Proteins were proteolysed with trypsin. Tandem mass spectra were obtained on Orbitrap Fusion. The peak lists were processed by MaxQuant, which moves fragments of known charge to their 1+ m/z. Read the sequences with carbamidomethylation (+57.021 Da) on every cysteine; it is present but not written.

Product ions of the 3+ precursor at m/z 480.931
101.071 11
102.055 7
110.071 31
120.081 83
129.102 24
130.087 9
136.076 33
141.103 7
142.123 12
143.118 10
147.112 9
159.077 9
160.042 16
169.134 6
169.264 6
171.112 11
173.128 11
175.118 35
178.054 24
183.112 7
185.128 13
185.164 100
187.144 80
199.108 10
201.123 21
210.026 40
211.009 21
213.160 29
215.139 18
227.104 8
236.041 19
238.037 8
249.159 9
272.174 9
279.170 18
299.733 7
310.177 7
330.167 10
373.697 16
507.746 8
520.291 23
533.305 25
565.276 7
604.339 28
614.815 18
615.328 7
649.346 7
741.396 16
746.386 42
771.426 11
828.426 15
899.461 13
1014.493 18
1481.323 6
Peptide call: IVTLDASHASLASR 0.99
Modifications: none
Explained intensity: 33%
Bonds covered: 8 of 13
Measured neutral mass: 1439.771 Da
Residues the ladder does not order: I1-V2, T3-L4, S10-S13
Ions assigned:
a2	185.164
y1	175.118
Imm-H	110.071
b2	213.160
y6	604.339
y5	533.305
y12^2+	614.815
y10	1014.493
y7	741.396
y8	828.426
y9	899.461
internal-TLD	330.167
y10^2+	507.746